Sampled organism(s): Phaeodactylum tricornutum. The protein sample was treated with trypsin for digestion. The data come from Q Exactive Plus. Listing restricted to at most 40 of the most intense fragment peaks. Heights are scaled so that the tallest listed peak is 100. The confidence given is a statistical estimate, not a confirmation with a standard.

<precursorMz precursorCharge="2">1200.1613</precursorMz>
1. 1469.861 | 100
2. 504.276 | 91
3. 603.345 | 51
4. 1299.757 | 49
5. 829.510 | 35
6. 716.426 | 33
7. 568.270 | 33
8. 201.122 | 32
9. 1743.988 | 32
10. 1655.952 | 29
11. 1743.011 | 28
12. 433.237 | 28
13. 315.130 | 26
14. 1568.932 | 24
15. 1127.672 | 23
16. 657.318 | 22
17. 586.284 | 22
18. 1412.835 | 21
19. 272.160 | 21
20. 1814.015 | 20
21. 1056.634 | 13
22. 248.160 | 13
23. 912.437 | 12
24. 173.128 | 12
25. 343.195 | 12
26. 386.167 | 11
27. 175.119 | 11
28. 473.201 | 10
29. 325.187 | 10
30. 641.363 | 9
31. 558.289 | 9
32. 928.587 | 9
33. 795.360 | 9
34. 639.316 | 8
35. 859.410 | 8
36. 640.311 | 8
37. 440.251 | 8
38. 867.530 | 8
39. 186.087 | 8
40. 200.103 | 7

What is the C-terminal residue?
Residue: lysine (K).

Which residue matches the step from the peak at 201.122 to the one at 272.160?
The gap is 71.038, which matches alanine (A), residue mass 71.037.

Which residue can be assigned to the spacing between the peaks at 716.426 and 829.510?
The difference is 113.084, which corresponds to leucine or isoleucine (L/I), residue mass 113.084.

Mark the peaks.
y2 (248.160) | y4 (433.237) | y5 (504.276) | y6 (603.345) | y7 (716.426) | y8 (829.510) | y9 (928.587) | y10 (1056.634) | y11 (1127.672) | y13 (1299.757) | y14 (1412.835) | y15 (1469.861) | y16 (1568.932) | y17 (1655.952) | y18 (1743.011) | y19 (1814.015) | b2 (201.122) | b3 (272.160) | b4 (343.195) | b7 (586.284) | b8 (657.318) | b4-H2O (325.187) | b7-H2O (568.270) | b8-H2O (639.316) | b11-H2O (912.437) | a2 (173.128) | a7 (558.289) | internal GQ (186.087) | internal AQ (200.103) | internal AGGE (315.130)

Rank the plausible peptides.
SLAAGGEASSVGLTAAQVLLVAGQTK
Match confidence: 99%

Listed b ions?
b2, b3, b4, b7 and b8.

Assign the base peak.
The signal at m/z 1469.861 corresponds to y15, namely the last 15 residues (GLTAAQVLLVAGQTK), charge 1+.

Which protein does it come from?
Coatomer subunit epsilon (COPIepsilon, B7FUJ7), residues 95 to 120.

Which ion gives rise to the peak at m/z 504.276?
m/z 504.276, ion y5, the last 5 residues (AGQTK), charge 1+.